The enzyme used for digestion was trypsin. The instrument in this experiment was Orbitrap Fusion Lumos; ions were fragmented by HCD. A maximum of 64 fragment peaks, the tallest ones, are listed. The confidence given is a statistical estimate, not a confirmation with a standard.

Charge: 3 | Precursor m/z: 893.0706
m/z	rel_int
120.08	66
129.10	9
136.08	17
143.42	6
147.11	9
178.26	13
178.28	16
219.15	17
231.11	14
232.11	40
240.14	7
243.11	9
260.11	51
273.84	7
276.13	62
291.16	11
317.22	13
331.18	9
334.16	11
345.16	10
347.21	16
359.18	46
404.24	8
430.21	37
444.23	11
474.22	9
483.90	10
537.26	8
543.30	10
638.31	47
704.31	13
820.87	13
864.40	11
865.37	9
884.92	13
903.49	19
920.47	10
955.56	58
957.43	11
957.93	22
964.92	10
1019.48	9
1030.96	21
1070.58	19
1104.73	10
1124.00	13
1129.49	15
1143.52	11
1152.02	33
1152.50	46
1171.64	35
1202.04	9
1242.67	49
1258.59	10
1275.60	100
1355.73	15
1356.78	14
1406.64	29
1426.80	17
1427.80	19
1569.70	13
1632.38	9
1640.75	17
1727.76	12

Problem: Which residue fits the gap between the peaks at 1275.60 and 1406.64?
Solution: Taking the difference yields 131.04, in agreement with methionine (M), residue mass 131.04.

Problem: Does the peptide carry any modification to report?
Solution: Yes, this peptide carries carbamidomethylation on C15.

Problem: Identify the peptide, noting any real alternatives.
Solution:
* AGFVGGQFWSAYMPC(+57.02)DTQNKDAVK, probability 0.90

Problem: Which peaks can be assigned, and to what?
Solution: 120.08: F immonium, 129.10: y1-H2O, 136.08: Y immonium, 147.11: y1, 243.11: internal GGQ, 276.13: b3, 317.22: y3, 345.16: internal WSA, 638.31: y11²⁺, 820.87: y14²⁺, 864.40: y15²⁺, 903.49: y8, 957.43: y16²⁺, 957.93: y16²⁺ 13C, 1019.48: b10-H2O, 1030.96: y17²⁺, 1143.52: y20-NH3²⁺, 1152.02: y20²⁺, 1258.59: y11-NH3, 1275.60: y11, 1406.64: y12, 1569.70: y13, 1640.75: y14, 1727.76: y15
Probable co-eluting peptide: C(+57.02)VVALATDPNILNLSGK, charge 2, m/z 892.98; its peaks: 260.11: b2, 359.18: b3, 430.21: b4, 543.30: b5, 955.56: y9, 1070.58: y10, 1171.64: y11, 1242.67: y12, 1426.80: y14